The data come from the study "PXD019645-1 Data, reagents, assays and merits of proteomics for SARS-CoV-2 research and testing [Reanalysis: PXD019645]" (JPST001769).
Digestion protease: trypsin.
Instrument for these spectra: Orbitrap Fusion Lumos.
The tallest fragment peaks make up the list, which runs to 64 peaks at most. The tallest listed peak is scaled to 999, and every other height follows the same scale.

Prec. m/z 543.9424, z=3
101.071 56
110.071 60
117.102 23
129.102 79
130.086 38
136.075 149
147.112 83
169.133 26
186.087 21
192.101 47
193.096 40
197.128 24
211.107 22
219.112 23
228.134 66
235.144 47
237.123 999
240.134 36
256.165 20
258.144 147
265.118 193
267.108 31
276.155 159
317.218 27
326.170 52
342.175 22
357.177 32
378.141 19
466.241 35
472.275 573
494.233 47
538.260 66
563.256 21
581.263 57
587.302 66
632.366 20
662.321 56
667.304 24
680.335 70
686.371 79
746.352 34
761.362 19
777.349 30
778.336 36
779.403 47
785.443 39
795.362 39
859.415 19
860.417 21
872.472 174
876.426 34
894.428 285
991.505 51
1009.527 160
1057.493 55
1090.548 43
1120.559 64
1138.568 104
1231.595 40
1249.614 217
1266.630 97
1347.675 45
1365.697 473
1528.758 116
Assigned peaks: y1 +K = 147.11; y2 +E = 276.16; y4 +PV = 472.28; y5 +D = 587.30; y6 +V = 686.37; y7 +V = 785.44; y8 +S = 872.47; y9 +H = 1009.53; y10 +E = 1138.57; y11 +Q = 1266.63; y12 +V = 1365.70; y13 +Y = 1528.76; b2 +TY = 265.12; y1-H2O = 129.10; y1-NH3 = 130.09; y2-H2O = 258.14; y10-H2O = 1120.56; y11-NH3 = 1249.61; y12-H2O = 1347.68; a2 = 237.12; p-NH3+++ = 538.26; internal PV-CO = 169.13; internal PV = 197.13; internal VQ = 228.13; internal EH = 267.11; internal PVE = 326.17; internal VQE = 357.18; internal VQEH = 494.23; Imm-Q = 101.07; Imm-H = 110.07; Imm-Y = 136.08
Likeliest peptide: TYVQEHSVVDPVEK - 0.99
Modified residues: none
Elemental formula: C72H112N18O25
Calculated mass: 1628.8046 Da
Share of listed intensity explained: 77%
Measured neutral mass: 1628.805 Da